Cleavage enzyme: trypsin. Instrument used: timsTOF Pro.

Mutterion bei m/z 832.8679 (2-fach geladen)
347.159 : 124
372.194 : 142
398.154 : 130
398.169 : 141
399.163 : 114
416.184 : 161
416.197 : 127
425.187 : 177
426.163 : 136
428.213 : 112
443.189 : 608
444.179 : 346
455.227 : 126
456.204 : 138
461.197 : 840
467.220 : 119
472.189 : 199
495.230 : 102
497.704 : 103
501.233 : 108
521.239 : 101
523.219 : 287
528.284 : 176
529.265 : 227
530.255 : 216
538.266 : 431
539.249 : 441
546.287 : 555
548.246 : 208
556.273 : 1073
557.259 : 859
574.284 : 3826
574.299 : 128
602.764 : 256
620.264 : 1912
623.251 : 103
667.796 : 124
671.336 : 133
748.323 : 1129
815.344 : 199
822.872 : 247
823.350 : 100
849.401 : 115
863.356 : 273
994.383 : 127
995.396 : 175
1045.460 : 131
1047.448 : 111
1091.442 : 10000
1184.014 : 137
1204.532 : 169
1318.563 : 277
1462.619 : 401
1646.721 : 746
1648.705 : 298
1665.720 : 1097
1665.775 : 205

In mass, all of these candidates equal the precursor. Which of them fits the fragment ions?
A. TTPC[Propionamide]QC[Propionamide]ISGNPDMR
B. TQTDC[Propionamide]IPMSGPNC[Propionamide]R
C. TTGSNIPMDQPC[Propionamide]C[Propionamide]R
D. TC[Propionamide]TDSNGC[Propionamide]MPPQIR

Selected: C, TTGSNIPMDQPC[Propionamide]C[Propionamide]R.

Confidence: high
Fragment ions:
523.219  y3+
620.264  y4+
748.323  y5+
863.356  y6+
994.383  y7+
497.704  y7++
1091.442  y8+
1204.532  y9+
602.764  y9++
1318.563  y10+
1462.619  y12+
347.159  b4+
461.197  b5+
574.284  b6+
671.336  b7+
1045.460  b10+
443.189  b5-H2O+
444.179  b5-NH3+
556.273  b6-H2O+
557.259  b6-NH3+
546.287  a6+
472.189  int. PMDQ